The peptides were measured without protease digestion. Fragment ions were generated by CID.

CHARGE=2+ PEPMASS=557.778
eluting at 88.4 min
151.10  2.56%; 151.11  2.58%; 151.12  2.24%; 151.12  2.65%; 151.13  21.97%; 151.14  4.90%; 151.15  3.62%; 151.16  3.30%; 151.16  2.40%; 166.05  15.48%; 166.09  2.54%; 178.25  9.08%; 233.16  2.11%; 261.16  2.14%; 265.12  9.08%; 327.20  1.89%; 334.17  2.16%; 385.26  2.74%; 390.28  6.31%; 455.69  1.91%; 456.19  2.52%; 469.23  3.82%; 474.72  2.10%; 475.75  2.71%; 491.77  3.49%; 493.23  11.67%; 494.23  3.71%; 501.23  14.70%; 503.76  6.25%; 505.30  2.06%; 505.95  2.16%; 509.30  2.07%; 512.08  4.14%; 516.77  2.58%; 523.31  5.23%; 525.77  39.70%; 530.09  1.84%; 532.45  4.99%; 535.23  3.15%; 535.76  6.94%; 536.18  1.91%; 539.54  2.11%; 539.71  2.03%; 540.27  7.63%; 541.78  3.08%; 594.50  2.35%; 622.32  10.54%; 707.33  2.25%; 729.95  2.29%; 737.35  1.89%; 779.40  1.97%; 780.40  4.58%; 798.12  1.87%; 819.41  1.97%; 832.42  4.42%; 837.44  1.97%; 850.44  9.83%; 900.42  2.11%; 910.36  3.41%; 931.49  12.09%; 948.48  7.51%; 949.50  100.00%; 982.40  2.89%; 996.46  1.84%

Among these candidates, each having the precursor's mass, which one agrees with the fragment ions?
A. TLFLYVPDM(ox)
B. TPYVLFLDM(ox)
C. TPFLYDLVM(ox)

C, i.e. TPFLYDLVM(ox). Matches (b and y ions) = 3 for A, 2 for B and 7 for C.

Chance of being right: 0.99
Ion assignments:
* 166.05 = y1
* 233.16 = FL-CO internal
* 261.16 = FL internal
* 265.12 = y2
* 493.23 = y4
* 622.32 = b5
* 737.35 = b6
* 832.42 = b7-H2O
* 850.44 = b7
* 931.49 = b8-H2O
* 949.50 = b8